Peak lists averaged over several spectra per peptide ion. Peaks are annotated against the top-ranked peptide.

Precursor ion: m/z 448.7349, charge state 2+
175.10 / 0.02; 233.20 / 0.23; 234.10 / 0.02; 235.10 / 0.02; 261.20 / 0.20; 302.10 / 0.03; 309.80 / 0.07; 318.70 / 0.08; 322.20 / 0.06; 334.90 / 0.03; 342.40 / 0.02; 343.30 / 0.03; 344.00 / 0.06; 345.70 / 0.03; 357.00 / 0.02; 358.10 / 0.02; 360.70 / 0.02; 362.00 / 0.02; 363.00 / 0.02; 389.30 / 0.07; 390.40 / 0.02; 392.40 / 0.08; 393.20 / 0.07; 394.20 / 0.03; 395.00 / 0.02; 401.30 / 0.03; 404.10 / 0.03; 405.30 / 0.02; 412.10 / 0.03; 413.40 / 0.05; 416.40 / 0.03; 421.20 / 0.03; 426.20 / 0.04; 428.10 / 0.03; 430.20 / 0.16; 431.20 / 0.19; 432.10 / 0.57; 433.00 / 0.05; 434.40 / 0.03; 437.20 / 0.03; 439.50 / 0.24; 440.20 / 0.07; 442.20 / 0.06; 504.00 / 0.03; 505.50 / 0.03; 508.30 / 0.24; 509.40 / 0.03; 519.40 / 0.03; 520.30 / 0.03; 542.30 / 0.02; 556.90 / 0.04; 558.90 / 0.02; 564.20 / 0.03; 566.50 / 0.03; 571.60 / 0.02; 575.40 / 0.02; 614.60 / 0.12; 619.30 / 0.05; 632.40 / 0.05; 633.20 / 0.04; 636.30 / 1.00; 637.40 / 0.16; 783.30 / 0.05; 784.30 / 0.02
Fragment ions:
175.10 y1 +R
322.20 y2 +F
393.20 y3 +A
508.30 y4 +D
636.30 y5 +Q
318.70 y5 2+
783.30 y6 +F
261.20 b2 +LF
389.30 b3 +Q
619.30 y5-NH3
233.20 a2
439.50 p-H2O 2+
390.40 b3 isotope
394.20 y3 isotope
509.40 y4 isotope
637.40 y5 isotope
784.30 y6 isotope
Best hit: LFQDAFR
Certainty: 99%
Modified residues: none | Intensity explained: 51% | Bonds covered: 6 of 6 | Organism: Schizosaccharomyces pombe | Residues the ladder does not order: none

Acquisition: The sample was prepared from Schizosaccharomyces pombe. Fragment ions were generated by CID. The fragment scans are low resolution (about ±0.5 m/z).